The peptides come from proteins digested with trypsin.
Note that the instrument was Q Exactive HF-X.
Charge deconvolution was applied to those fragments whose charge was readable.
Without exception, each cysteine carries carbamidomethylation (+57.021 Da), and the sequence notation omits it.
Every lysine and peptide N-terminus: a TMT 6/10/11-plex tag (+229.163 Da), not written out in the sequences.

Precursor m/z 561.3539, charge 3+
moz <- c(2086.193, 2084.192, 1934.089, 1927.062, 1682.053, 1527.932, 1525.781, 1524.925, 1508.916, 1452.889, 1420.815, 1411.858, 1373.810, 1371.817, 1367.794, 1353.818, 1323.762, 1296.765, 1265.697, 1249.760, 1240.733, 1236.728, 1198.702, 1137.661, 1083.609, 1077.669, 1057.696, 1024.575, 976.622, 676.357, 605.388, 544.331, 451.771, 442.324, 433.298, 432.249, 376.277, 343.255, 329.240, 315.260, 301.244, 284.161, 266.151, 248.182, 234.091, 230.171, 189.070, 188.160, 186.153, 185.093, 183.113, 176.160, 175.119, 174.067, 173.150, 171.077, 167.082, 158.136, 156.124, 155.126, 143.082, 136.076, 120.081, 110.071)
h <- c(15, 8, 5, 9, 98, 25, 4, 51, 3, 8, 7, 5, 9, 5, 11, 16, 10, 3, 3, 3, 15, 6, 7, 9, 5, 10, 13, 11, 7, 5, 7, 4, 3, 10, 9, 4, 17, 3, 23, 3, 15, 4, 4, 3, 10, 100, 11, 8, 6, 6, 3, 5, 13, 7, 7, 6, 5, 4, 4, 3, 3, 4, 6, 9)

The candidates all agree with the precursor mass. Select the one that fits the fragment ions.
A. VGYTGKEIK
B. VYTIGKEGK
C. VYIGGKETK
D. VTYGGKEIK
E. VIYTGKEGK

E, namely VIYTGKEGK.

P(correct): 99%
Peak identities: 376.28 y1+, 433.30 y2+, 976.62 y5+, 1077.67 y6+, 1240.73 y7+, 1353.82 y8+, 329.24 b1+, 442.32 b2+, 605.39 b3+, 1249.76 b7+, 544.33 y3-H2O+, 301.24 a1+, 1682.05 precursor+, 136.08 imm Y, 230.17 intact tag